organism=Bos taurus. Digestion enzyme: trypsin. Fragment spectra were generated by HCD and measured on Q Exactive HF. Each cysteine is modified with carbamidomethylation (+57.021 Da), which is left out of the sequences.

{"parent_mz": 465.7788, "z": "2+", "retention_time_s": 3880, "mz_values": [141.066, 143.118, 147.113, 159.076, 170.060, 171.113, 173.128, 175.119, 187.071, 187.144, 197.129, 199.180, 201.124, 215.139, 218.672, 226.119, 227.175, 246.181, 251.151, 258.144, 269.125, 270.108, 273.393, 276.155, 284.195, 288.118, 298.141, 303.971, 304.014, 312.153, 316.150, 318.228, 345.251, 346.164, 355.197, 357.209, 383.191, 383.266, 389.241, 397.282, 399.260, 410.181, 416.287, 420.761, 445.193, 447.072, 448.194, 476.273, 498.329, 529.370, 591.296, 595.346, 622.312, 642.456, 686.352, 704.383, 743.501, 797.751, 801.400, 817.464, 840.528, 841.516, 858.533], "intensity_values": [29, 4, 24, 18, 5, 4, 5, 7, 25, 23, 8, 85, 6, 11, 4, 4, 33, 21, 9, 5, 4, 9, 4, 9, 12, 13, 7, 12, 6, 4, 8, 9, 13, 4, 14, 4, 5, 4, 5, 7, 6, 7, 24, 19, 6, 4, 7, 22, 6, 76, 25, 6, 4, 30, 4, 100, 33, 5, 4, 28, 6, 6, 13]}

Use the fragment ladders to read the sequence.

The neutral mass of the precursor (m/z 465.7788, 2+) is 929.543 Da.

y series, read from the C-terminus, beginning at water plus a proton (19.018):
y1 147.113: +128.095 = K
y2 276.155: +129.042 = E
y3 389.241: +113.086 = L/I
y4 476.273: +87.032 = S
y5 591.296: +115.023 = D
y6 704.383: +113.087 = L/I
y7 817.464: +113.081 = L/I
Spacing between the final y ion and MH+: 113.09 = L/I

Assigned peptide LLIDSLEK, theoretical mass 929.543 Da. The mass differences alone cannot distinguish L from I.

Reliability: very strong, 99%
Assigned peaks: 147.11 (y1), 199.18 (a2), 227.18 (b2), 258.14 (y2-H2O), 276.16 (y2), 298.14 (internal IDS-H2O), 316.15 (internal IDS), 389.24 (y3), 445.19 (internal DSLE), 476.27 (y4), 591.30 (y5), 704.38 (y6), 817.46 (y7)
Looks chimeric with: ADTLLAVVK, charge 2, m/z 465.29; its peaks: 187.07 (b2), 246.18 (y2), 288.12 (b3), 345.25 (y3), 416.29 (y4), 529.37 (y5), 642.46 (y6), 743.50 (y7), 858.53 (y8)